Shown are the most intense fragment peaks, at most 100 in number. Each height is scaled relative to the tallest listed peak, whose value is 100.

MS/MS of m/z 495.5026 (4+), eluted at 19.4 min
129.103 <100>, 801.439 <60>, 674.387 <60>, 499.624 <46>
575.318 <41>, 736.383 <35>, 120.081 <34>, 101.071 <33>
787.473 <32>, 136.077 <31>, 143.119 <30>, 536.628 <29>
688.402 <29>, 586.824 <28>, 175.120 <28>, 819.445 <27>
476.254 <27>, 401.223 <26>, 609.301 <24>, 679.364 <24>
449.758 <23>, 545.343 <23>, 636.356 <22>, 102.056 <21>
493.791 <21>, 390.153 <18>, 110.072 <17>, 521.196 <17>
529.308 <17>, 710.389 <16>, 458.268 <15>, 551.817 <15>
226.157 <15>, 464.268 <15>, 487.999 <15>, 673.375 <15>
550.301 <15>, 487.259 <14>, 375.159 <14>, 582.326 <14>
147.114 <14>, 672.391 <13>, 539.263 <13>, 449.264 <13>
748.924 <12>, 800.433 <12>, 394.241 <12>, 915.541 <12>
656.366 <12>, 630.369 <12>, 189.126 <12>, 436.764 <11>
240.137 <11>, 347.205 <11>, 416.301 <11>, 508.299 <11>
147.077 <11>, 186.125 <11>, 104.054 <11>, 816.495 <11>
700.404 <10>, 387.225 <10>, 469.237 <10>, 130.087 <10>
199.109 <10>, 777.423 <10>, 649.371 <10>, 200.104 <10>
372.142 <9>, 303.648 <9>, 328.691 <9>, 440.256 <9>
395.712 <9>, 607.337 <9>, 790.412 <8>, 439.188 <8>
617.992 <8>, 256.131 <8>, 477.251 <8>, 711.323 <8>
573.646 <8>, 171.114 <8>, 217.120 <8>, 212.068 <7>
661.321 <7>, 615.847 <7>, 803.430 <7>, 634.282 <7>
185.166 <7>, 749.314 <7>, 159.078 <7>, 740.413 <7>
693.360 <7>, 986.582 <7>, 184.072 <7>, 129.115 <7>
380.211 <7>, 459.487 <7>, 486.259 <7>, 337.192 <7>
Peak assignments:
y1: 175.120
y3: 347.205
y4: 476.254
y5: 575.318
y6: 688.402
y7: 816.495
y9(2+): 508.299
y10(2+): 551.817
y11(2+): 615.847
b3: 390.153
b4: 521.196
b5: 634.282
b6: 749.314
b6(2+): 375.159
b7(2+): 439.188
y8-17(2+): 464.268
y11-17(2+): 607.337
b3-18: 372.142
imm(Q): 101.071
imm(E): 102.056
imm(M): 104.054
imm(H): 110.072
imm(R): 129.115
Ranking: {"DHHMLDQSAQKIVETAR": "99%"}
Calculated monoisotopic mass: 1977.9691 Da | Mass error: +6.2 ppm | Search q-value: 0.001 | Peptide ends: one end was not made by the enzyme | Order not shown by the fragments: D1-H3, A9-Q10, T15-A16

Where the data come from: The sample comes from Desulfofundulus sp. TPOSR. Conditions of this sample: strain: TPOSR (DSM 110707); genome: GCF_011393055.1; material: cells; time: mid-exponential phase. Digestion enzyme: trypsin. Acquisition: HCD on Orbitrap Exploris 480.